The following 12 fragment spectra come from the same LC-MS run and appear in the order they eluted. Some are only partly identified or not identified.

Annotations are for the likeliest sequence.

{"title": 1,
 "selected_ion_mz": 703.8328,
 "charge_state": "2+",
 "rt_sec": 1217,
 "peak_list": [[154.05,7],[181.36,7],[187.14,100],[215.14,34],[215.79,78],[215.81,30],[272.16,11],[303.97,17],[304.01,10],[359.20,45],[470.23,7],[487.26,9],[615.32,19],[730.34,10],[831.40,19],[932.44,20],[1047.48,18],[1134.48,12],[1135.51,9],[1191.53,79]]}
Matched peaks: 359.20 y3 | 487.26 y4 | 615.32 y5 | 730.34 y6 | 831.40 y7 | 932.44 y8 | 1134.48 y10 | 1191.53 y11 | 215.14 b2 | 272.16 b3 | 1047.48 b10 | 470.23 y4-NH3 | 187.14 a2
Assignment: TLGSDTTDQQPSR at M+1 (confident)
Formula: C55H92N18O25 | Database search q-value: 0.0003

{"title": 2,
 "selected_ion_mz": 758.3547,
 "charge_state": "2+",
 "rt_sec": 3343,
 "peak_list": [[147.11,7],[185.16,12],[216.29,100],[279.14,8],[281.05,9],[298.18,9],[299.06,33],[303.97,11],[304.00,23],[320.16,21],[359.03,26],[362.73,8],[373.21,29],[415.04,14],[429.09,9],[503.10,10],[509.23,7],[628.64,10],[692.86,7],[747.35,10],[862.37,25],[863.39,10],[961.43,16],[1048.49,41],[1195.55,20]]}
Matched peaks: 147.11 y1 | 373.21 y3 | 747.35 y7 | 862.37 y8 | 961.43 y9 | 1048.49 y10 | 1195.55 y11 | 320.16 b3
Assignment: VGYFSVDADSTPEK at M+1 (confident)
Formula: C67H99N15O25 | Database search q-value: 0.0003

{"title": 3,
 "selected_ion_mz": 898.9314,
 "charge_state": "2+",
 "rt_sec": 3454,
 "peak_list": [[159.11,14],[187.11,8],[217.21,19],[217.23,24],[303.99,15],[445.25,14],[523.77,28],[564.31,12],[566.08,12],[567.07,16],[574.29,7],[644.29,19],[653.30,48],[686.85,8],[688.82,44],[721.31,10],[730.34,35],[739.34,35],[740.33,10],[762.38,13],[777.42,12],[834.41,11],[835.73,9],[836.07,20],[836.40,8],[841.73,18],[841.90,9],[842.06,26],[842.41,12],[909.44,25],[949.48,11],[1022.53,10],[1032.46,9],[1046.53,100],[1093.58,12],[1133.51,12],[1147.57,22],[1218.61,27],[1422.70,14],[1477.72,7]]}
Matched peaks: 445.25 y5 | 762.38 y8 | 909.44 y9 | 1022.53 y10 | 1093.58 y11 | 1422.70 y15 | 841.90 y17++ | 644.29 y7-NH3 | 842.41 y17++ isotope
Assignment: NPYGNGTAIFTTN[Deamidated]GAAAR (fairly confident)
Formula: C77H117N23O27 | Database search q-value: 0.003

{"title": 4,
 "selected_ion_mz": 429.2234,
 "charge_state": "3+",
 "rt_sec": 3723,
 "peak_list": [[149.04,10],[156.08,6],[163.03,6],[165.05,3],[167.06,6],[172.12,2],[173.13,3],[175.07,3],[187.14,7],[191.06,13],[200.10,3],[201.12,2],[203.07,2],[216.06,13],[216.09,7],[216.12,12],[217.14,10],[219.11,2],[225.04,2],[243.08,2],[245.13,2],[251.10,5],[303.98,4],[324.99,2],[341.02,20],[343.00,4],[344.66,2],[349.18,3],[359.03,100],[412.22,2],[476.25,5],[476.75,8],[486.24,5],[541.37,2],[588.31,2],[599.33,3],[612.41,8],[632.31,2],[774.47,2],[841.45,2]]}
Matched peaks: 349.18 y3 | 486.24 y4 | 599.33 y5 | 841.45 y7 | 203.07 b2 | 412.22 y7-H2O++ | 476.25 y8-H2O++ | 476.75 y8-NH3++ | 175.07 a2
Assignment: DSLQELLHSSR at M+1 (leaning)

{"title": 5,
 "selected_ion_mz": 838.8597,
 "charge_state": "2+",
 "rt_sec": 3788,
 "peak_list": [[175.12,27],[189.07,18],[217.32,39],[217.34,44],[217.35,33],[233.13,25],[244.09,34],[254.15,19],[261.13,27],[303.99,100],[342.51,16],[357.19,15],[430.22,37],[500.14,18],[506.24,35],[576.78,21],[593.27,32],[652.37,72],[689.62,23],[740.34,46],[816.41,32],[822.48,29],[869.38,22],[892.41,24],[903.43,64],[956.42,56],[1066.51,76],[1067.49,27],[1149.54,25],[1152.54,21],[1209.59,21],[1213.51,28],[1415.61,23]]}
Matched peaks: 175.12 y1 | 506.24 y4 | 593.27 y5 | 740.34 y6 | 869.38 y7 | 956.42 y8 | 1152.54 y10 | 576.78 y10++ | 189.07 b2 | 254.15 internal GPV
Assignment: GMYDGPVSEFSPM[Oxidation]SR at M+1 (confident)
Formula: C71H106N18O25S2 | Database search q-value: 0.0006

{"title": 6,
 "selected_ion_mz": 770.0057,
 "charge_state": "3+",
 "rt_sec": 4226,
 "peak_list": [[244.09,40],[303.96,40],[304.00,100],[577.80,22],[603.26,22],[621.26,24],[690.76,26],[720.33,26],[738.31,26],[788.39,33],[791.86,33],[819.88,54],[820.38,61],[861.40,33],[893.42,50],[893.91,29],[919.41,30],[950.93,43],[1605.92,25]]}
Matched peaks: 720.33 y13++ | 819.88 y16++ | 893.42 y17++ | 950.93 y18++ | 244.09 b3 | 820.38 y16++ isotope
Assignment: GGEYDFGAAFDGDGDRNM[Oxidation]VLGK at M+1 (tentative)

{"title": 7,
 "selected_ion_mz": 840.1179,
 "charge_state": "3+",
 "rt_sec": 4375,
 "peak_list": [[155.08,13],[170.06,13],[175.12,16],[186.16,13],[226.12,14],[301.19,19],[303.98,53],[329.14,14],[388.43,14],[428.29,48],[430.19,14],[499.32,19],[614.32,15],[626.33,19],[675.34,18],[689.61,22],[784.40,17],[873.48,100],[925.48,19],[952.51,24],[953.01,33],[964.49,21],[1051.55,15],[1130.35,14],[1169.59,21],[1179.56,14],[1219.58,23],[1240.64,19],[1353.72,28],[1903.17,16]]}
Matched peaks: 626.33 y6 | 784.40 y8 | 1169.59 y12 | 1240.64 y13 | 1353.72 y14 | 873.48 y18++ | 952.51 y20++ | 430.19 b5 | 614.32 b7 | 155.08 b2-H2O | 226.12 b3-H2O | 329.14 internal AGEA | 953.01 y20++ isotope
Assignment: ATAGEALGTPPVVLASGQLSAPHSGTK at M+1 (fairly confident)
Formula: C109H181N31O37 | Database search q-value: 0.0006

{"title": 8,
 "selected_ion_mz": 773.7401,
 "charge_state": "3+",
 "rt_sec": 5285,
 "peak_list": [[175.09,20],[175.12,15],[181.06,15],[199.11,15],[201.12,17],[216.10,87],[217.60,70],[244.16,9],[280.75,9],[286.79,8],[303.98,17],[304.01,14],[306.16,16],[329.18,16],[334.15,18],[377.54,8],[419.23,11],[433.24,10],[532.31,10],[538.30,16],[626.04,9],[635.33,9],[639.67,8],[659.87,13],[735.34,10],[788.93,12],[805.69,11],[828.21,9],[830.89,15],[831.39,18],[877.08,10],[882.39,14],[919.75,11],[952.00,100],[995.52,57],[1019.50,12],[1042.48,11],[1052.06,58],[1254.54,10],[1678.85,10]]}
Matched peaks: 175.12 y1 | 538.30 y4 | 952.00 y17++ | 995.52 y18++ | 1052.06 y19++ | 216.10 b2 | 329.18 b3 | 199.11 internal PT | 201.12 internal LS
Assignment: SQLSPTELLERPSGGIDSYLR at M+1 (fairly confident)
Formula: C100H164N28O35 | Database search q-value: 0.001

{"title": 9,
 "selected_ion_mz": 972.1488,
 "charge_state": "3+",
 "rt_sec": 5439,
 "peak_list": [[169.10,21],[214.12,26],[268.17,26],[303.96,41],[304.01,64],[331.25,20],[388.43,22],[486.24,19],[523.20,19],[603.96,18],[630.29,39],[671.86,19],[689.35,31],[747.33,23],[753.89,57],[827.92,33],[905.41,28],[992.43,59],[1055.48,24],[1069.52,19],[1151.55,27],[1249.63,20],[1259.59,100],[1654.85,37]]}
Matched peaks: 747.33 y7 | 905.41 y9 | 992.43 y10 | 1259.59 y13 | 630.29 y13++ | 753.89 b14++ | 268.17 internal PAV
Assignment: LPDVIREPESLGAEFPAVSSAGDDDGLR at M+2 (tentative)

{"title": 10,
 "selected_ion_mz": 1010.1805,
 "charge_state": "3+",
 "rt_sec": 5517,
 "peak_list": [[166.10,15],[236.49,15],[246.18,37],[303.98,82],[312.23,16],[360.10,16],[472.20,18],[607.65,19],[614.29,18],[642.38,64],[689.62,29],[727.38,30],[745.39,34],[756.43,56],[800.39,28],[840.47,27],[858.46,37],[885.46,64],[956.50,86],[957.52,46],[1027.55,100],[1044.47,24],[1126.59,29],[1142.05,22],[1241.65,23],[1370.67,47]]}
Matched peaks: 246.18 y2 | 642.38 y6 | 756.43 y7 | 885.46 y8 | 956.50 y9 | 1027.55 y10 | 1241.65 y12 | 1370.67 y13 | 745.39 b7 | 858.46 b8 | 614.29 b6-H2O | 727.38 b7-H2O | 840.47 b8-H2O | 472.20 internal NIED
Assignment: SYQGPVLIGSSQGGVNIEDVAAENPDAIVK at M+1 (fairly confident)
Formula: C131H211N35O47 | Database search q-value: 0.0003

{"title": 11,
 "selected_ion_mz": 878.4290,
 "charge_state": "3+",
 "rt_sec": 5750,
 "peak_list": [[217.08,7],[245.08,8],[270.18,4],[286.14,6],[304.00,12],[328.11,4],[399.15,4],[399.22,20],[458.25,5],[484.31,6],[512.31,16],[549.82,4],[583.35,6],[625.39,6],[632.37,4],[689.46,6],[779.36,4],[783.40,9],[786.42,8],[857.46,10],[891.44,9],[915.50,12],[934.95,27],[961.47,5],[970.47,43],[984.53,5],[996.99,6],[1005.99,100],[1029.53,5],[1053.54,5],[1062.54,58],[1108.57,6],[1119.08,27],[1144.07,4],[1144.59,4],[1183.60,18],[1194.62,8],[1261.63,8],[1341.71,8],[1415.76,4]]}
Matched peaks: 632.37 y6 | 915.50 y8 | 458.25 y8++ | 1029.53 y9 | 1415.76 y13 | 1108.57 y20++ | 1144.07 y21++ | 1194.62 y22++ | 245.08 b2 | 328.11 b3-H2O | 399.15 b4-H2O | 217.08 a2
Assignment: DETASYVAWGHSSVINPWGEVISK at M+1 (fairly confident)
Formula: C119H174N30O38 | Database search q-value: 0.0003

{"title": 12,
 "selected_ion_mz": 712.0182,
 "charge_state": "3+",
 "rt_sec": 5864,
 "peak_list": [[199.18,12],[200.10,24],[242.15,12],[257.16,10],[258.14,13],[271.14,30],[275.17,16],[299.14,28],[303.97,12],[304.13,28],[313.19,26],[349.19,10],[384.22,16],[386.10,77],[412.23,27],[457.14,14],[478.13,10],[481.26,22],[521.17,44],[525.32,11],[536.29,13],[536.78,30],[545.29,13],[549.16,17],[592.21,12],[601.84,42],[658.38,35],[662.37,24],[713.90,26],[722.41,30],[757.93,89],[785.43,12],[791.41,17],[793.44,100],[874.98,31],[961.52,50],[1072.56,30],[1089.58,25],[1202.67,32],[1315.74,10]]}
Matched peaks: 275.17 y2 | 412.23 y3 | 525.32 y4 | 662.37 y5 | 791.41 y6 | 961.52 y8 | 481.26 y8++ | 1089.58 y9 | 545.29 y9++ | 1202.67 y10 | 601.84 y10++ | 1315.74 y11 | 658.38 y11++ | 722.41 y12++ | 757.93 y13++ | 793.44 y14++ | 874.98 y15++ | 386.10 b3 | 549.16 b4 | 257.16 y2-H2O | 258.14 y2-NH3 | 1072.56 y9-NH3 | 536.29 y9-H2O++ | 536.78 y9-NH3++ | 713.90 y12-NH3++ | 521.17 a4 | 200.10 internal AQ | 242.15 internal QI | 271.14 internal AAQ | 313.19 internal AQI | 384.22 internal AAQI | 478.13 internal C[Trioxidation]YY
Assignment: AC[Trioxidation]YYAAQIIQGLEHLHQK (fairly confident)
Formula: C94H144N26O29S | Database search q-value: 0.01

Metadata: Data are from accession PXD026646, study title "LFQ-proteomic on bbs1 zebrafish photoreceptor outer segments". The specimen is from Danio rerio. Conditions of this sample: material: photoreceptor outer segments (retina); genotype: bbs1 knockout; time: adult, 5 months; extract: sucrose gradient enriched outer segments. Proteolytic enzyme: trypsin. Setup: Q Exactive HF, HCD.